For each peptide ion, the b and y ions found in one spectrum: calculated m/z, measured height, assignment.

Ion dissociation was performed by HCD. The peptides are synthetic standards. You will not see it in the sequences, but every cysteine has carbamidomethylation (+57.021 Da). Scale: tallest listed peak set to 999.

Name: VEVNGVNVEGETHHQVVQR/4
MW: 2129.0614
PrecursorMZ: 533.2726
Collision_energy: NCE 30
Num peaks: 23
175.119 100 y1+
229.118 397 b2+
303.178 28 y2+
328.187 51 b3+
402.246 64 y3+
440.553 32 y11+++
442.230 50 b4+
452.249 88 y7++
473.576 34 y12+++
499.251 235 b5+
502.773 101 y8++
511.590 73 y13+++
567.294 84 y9++
595.805 878 y10++
598.320 84 b6+
660.326 999 y11++
709.860 305 y12++
712.362 135 b7+
766.432 178 y6+
766.882 645 y13++
816.416 77 y14++
844.927 167 y15++
901.948 74 y16++

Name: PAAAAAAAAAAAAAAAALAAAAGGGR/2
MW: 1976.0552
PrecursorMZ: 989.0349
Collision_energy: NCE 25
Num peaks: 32
175.119 121 y1+
240.134 79 b3+
346.183 256 y4+
382.208 221 b5+
417.220 196 y5+
453.246 313 b6+
488.258 321 y6+
524.283 535 b7+
559.295 476 y7+
595.320 674 b8+
630.332 333 y8+
666.357 925 b9+
737.394 999 b10+
743.416 427 y9+
808.431 983 b11+
814.453 555 y10+
879.468 953 b12+
885.490 818 y11+
950.505 642 b13+
956.527 978 y12+
1021.543 670 b14+
1027.564 980 y13+
1092.580 470 b15+
1098.601 897 y14+
1163.617 321 b16+
1169.639 814 y15+
1234.654 289 b17+
1240.676 765 y16+
1311.713 525 y17+
1382.750 379 y18+
1418.775 151 b19+
1453.787 341 y19+

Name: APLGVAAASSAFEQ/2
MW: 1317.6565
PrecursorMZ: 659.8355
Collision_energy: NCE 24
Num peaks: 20
147.076 999 y1+
169.097 10 b2+
276.119 326 y2+
282.181 10 b3+
339.203 12 b4+
423.187 139 y3+
438.271 89 b5+
494.225 29 y4+
509.308 89 b6+
580.345 124 b7+
581.257 23 y5+
651.382 154 b8+
668.289 38 y6+
738.414 67 b9+
810.363 19 y8+
825.446 70 b10+
881.400 21 y9+
896.484 306 b11+
1043.552 266 b12+
1172.595 358 b13+

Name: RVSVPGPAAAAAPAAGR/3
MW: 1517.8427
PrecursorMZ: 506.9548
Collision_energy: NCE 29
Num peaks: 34
175.119 22 y1+
232.140 11 y2+
236.137 247 y5++
256.177 4 b2+
270.169 6 b5++
271.656 47 y6++
298.679 20 b6++
303.178 28 y3+
342.693 8 y8++
347.206 425 b7++
374.215 59 y4+
378.212 4 y9++
382.724 651 b8++
418.243 901 b9++
442.277 182 b4+
453.761 563 b10++
462.257 24 y11++
471.267 999 y5+
489.280 101 b11++
524.799 20 b12++
539.294 26 y13++
542.305 424 y6+
596.352 538 b6+
613.342 576 y7+
681.878 4 y16++
684.379 331 y8+
755.416 194 y9+
764.441 241 b8+
826.453 70 y10+
835.478 157 b9+
906.516 78 b10+
977.553 41 b11+
980.527 9 y12+
1048.590 50 b12+

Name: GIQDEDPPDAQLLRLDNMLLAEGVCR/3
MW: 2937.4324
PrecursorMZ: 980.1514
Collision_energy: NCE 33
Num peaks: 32
171.113 106 b2+
175.119 45 y1+
299.171 98 b3+
335.150 14 y2+
414.198 47 b4+
434.218 6 y3+
491.239 133 y4+
543.241 26 b5+
620.282 32 y5+
658.268 22 b6+
691.319 80 y6+
773.895 27 y13++
774.886 6 b14++
804.403 69 y7+
830.437 24 y14++
886.979 29 y15++
917.487 44 y8+
951.008 29 y16++
986.527 212 y17++
1044.040 56 y18++
1048.528 14 y9+
1092.567 123 y19++
1124.568 9 b20++
1141.093 999 y20++
1162.571 88 y10+
1198.607 49 y21++
1263.128 21 y22++
1277.598 15 y11+
1279.580 4 b12+
1320.641 44 y23++
1384.671 5 y24++
1390.682 15 y12+

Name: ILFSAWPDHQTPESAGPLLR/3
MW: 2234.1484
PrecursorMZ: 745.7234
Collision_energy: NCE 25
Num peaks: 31
175.119 27 y1+
227.175 503 b2+
374.244 85 b3+
461.276 46 b4+
470.267 245 y9++
498.340 33 y4+
520.790 24 y10++
532.313 55 b5+
555.361 87 y5+
626.398 46 y6+
648.822 40 b11++
653.349 63 y12++
710.863 18 y13++
713.430 91 y7+
718.392 65 b6+
759.389 719 y14++
761.870 12 b13++
842.473 25 y8+
852.429 480 y15++
869.415 9 b16++
887.947 227 y16++
931.463 457 y17++
939.526 226 y9+
1004.997 999 y18++
1040.573 43 y10+
1061.539 110 y19++
1168.632 16 y11+
1195.589 10 b10+
1296.637 55 b11+
1305.691 10 y12+
1517.771 16 y14+

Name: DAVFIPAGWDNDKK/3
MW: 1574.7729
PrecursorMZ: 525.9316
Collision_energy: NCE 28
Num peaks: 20
147.113 20 y1+
187.071 214 b2+
275.208 54 y2+
286.140 92 b3+
431.706 10 y7++
433.208 22 b4+
467.225 16 y8++
504.278 19 y4+
515.751 999 y9++
546.292 8 b5+
572.293 191 y10++
619.305 20 y5+
643.345 3 b6+
645.828 164 y11++
695.362 86 y12++
805.384 13 y6+
862.405 63 y7+
933.442 48 y8+
1030.495 311 y9+
1143.579 9 y10+

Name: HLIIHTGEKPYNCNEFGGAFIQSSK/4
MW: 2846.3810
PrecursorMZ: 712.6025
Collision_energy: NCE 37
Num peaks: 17
147.113 210 y1+
234.145 72 y2+
251.150 999 b2+
307.692 291 b5++
321.177 389 y3+
358.216 73 b6++
364.234 517 b3+
449.235 445 y4+
451.248 205 b8++
477.318 462 b4+
562.320 349 y5+
709.388 261 y6+
780.425 62 y7+
837.446 278 y8+
894.468 799 y9+
901.489 87 b8+
1041.536 264 y10+

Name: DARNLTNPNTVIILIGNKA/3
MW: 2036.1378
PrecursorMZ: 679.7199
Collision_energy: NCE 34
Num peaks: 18
187.071 124 b2+
218.150 165 y2+
332.193 55 y3+
389.214 353 y4+
441.725 65 b8++
502.298 332 y5+
549.270 370 b10++
570.299 134 b5+
598.805 71 b11++
615.382 281 y6+
655.347 66 b12++
671.347 256 b6+
728.466 298 y7+
785.390 999 b7+
841.551 402 y8+
940.619 113 y9+
996.486 98 b9+
1309.686 62 b12+

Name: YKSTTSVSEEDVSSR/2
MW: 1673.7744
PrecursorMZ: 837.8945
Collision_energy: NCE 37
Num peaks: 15
175.119 139 y1+
292.166 375 b2+
349.183 186 y3+
379.198 229 b3+
448.251 758 y4+
563.278 218 y5+
692.315 229 y13++
692.321 229 y6+
821.364 120 y7+
908.396 627 y8+
1007.464 338 y9+
1094.496 513 y10+
1195.544 364 y11+
1296.591 365 y12+
1383.623 999 y13+

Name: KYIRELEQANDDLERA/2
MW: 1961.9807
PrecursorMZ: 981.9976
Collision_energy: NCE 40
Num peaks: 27
246.156 494 y2+
292.166 138 b2+
375.199 144 y3+
405.250 110 b3+
488.283 999 y4+
530.793 56 b8++
561.351 203 b4+
566.311 38 b9++
603.310 563 y5+
680.846 26 b11++
690.393 88 b5+
718.337 57 y6+
738.360 62 b12++
803.477 62 b6+
832.380 126 y7+
903.417 115 y8+
932.520 222 b7+
937.474 37 b15++
1031.475 106 y9+
1060.579 98 b8+
1131.616 41 b9+
1160.518 116 y10+
1245.659 38 b10+
1273.602 85 y11+
1360.686 102 b11+
1402.645 51 y12+
1475.713 81 b12+

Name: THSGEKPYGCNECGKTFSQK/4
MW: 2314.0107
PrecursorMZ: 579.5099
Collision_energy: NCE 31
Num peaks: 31
147.113 277 y1+
239.114 999 b2+
320.656 32 b6++
326.146 113 b3+
362.203 99 y3+
369.182 58 b7++
450.714 61 b8++
454.191 38 b12+++
478.237 96 y8++
509.272 82 y4+
512.210 153 b5+
542.758 49 y9++
559.240 340 b10++
559.245 340 y14+++
599.780 50 y10++
601.943 89 y15+++
610.320 219 y5+
616.262 70 b11++
640.305 81 b6+
644.957 43 y16+++
663.965 95 y17+++
679.795 40 y11++
680.783 103 b12++
680.956 41 b18+++
692.975 939 y18+++
708.306 273 y12++
738.662 54 y19+++
789.837 186 y13++
795.436 128 y7+
838.364 422 y14++
955.467 89 y8+

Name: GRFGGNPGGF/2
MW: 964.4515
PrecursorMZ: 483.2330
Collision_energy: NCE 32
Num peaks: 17
166.086 335 y1+
214.130 21 b2+
223.108 216 y2+
280.129 36 y3+
295.146 14 b6++
343.672 58 b7++
361.198 5 b3+
372.183 78 b8++
377.182 310 y4+
400.694 33 b9++
418.220 9 b4+
475.241 49 b5+
491.225 2 y5+
589.284 999 b6+
686.337 13 b7+
743.358 303 b8+
800.380 300 b9+

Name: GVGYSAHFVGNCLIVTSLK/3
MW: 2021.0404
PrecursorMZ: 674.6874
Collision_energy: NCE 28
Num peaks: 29
147.113 59 y1+
157.097 218 b2+
214.119 66 b3+
260.197 55 y2+
347.229 80 y3+
377.182 11 b4+
448.277 155 y4+
467.276 23 y8++
545.259 13 b11++
547.345 316 y5+
625.275 75 b12++
660.429 441 y6+
681.817 13 b13++
744.406 65 y13++
773.513 165 y7+
779.924 48 y14++
787.893 18 b15++
819.378 43 b8+
823.440 179 y15++
904.972 118 y16++
918.447 75 b9+
933.483 999 y17++
975.468 20 b10+
1047.587 19 y9+
1089.511 69 b11+
1104.608 149 y10+
1203.677 84 y11+
1249.542 22 b12+
1350.745 58 y12+